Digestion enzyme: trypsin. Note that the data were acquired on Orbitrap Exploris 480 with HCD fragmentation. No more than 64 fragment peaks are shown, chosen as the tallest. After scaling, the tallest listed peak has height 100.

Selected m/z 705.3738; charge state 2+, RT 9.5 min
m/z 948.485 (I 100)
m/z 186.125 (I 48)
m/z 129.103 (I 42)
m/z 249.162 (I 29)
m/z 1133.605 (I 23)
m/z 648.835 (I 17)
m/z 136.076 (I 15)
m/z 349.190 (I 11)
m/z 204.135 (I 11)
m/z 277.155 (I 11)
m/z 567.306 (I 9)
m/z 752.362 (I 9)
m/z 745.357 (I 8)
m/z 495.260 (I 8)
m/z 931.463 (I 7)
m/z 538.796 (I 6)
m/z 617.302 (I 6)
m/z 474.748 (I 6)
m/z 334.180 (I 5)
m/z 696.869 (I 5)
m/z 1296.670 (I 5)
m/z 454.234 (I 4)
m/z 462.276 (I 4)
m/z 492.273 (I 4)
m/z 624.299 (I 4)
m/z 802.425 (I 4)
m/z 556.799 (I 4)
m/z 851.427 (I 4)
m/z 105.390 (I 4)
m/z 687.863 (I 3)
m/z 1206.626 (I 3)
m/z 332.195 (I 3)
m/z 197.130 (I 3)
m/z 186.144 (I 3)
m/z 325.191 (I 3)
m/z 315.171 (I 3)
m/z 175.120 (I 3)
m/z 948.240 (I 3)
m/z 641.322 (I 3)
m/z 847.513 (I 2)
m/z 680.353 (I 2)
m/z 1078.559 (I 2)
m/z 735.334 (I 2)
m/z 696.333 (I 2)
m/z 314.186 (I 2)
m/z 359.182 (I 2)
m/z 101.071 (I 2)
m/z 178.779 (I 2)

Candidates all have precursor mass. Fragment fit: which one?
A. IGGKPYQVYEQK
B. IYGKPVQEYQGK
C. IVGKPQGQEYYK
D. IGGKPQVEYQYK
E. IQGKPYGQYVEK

Choice B, IYGKPVQEYQGK.

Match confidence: 0.90
Fragment matches: immonium Q at 101.071 | y1-18 at 129.103 | immonium Y at 136.076 | y2-18 at 186.125 | PV internal at 197.130 | y2 at 204.135 | a2 at 249.162 | b2 at 277.155 | y3-18 at 314.186 | y3-17 at 315.171 | PVQ internal at 325.191 | y3 at 332.195 | b3 at 334.180 | YGK internal at 349.190 | PVQE internal at 454.234 | b4 at 462.276 | y8^2 at 474.748 | y4 at 495.260 | y9^2 at 538.796 | y10^2 at 567.306 | PVQEY internal at 617.302 | y5 at 624.299 | y11^2 at 648.835 | precursor-17^2 at 696.869 | y6-17 at 735.334 | PVQEYQ internal at 745.357 | y6 at 752.362 | y7 at 851.427 | y8-17 at 931.463 | y8 at 948.485 | b9 at 1078.559 | y10 at 1133.605 | b10 at 1206.626 | y11 at 1296.670